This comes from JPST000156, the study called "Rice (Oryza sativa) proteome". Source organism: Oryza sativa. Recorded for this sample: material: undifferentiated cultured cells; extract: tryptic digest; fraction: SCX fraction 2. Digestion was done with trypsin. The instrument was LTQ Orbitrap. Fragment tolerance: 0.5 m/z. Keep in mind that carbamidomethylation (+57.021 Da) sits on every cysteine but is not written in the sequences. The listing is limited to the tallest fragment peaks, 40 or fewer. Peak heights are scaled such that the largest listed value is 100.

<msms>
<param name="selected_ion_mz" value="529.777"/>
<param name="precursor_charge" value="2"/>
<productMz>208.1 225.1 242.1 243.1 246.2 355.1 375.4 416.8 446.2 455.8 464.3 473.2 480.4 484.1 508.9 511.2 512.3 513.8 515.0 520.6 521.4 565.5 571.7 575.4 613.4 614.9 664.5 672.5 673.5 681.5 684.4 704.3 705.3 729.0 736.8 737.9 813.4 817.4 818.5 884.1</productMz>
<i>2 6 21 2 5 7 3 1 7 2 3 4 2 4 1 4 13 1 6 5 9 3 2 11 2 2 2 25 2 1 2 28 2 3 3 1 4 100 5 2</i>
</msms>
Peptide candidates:
1. LQLEEAEAR (confidence 0.99)
Modifications: none | Calculated monoisotopic mass: 1057.5404 Da | Bonds covered: 7 of 8 | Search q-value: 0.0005
Interpreted peaks:
y7 817.4
y6 704.3
b2 242.1
y5 575.4
b3 355.1
y4 446.2
b2-NH3 225.1
y2 246.2
y7 13C 818.5
y8++ 473.2
b7 813.4
b4 484.1
b6 684.4
b5 613.4
y6 13C 705.3